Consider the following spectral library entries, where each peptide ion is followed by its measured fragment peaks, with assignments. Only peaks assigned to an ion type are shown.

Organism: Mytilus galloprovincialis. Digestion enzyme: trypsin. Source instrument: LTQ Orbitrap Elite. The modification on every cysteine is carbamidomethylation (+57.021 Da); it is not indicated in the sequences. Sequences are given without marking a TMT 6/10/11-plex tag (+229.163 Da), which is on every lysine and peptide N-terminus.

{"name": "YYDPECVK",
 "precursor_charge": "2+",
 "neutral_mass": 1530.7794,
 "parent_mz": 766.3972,
 "peak_mz": [133.04,136.08,230.17,342.13,365.24,376.28,387.13,393.23,475.34,486.20,528.30,556.30,635.37,671.32,764.42,768.38,861.47,869.42,897.42,976.49,1029.45,1057.45,1139.56,1531.79],
 "i": [2,8,100,2,19,23,8,22,7,2,5,8,12,53,4,1,38,3,6,3,5,4,3,2],
 "ion": ["imm C(cam)","imm Y","intact tag","internal-DPE","a1","y1","internal-PEC","b1","y2","internal-PECV","a2","b2","y3","b3","y4","b4","y5","a5","b5","y6","a6","b6","y7","parent"]}
Confidence in the match: 99%

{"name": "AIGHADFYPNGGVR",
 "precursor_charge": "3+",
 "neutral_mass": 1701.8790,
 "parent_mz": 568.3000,
 "peak_mz": [110.07,112.09,120.08,136.08,158.09,175.12,230.17,273.21,301.21,304.69,386.30,414.29,471.31,582.30,599.33,794.43,909.45],
 "i": [54,10,53,16,20,62,100,8,18,11,9,10,63,5,24,17,6],
 "ion": ["imm H","imm R-NH3","imm F","imm Y","y1-NH3","y1","intact tag","a1","b1","b4++","a2","b2","b3","y6-NH3","y6","b6","y8"]}
Confidence in the match: 98%